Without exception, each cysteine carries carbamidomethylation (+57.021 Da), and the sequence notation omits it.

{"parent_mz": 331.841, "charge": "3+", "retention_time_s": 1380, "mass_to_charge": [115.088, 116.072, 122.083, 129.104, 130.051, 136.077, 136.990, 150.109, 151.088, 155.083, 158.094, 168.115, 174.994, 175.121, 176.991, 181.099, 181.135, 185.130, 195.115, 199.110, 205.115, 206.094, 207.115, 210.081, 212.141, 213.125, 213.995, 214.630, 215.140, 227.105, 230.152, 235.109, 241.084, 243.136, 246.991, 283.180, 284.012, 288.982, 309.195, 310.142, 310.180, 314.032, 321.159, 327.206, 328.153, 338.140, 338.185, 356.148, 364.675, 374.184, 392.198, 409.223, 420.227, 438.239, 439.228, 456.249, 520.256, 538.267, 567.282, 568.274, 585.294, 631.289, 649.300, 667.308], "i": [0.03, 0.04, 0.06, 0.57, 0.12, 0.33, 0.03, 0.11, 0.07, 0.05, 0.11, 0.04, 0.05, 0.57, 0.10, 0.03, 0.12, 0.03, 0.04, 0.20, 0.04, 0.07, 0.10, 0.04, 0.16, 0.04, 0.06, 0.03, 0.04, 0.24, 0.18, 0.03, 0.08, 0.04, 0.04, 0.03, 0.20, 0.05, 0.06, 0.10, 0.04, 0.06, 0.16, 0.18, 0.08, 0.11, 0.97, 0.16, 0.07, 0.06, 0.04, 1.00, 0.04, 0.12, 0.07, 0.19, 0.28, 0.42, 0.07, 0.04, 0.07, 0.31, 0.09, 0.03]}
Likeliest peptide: KTPEEAYR (confidence 0.99)
Mods: none
Calculated mass: 992.4927 Da
Explained intensity: 69%
Cleavages seen: 6 of 7
Source protein: Dual specificity protein phosphatase CDC14A (CDC14A, Q9UNH5)
Protein positions: 109-116
Protein's organism: Homo sapiens
Assigned peaks:
immonium Y 136.077
y1-NH3 158.094
y1 175.121
TP-H2O internal 181.099
TP internal 199.110
y3^2 205.115
AY-CO internal 207.115
b2-H2O 212.141
b2-NH3 213.125
PE internal 227.105
b2 230.152
AY internal 235.109
b3-H2O 309.195
TPE-H2O internal 310.142
b3-NH3 310.180
y2-NH3 321.159
b3 327.206
TPE internal 328.153
PEE-H2O internal 338.140
y2 338.185
PEE internal 356.148
y3-NH3 392.198
y3 409.223
b4-H2O 438.239
b4 456.249
y4-H2O 520.256
y4 538.267
b5-H2O 567.282
b5 585.294
y5-H2O 649.300
y5 667.308

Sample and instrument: The material is from Homo sapiens. Peptides were produced with trypsin as the protease. Frag. method: HCD.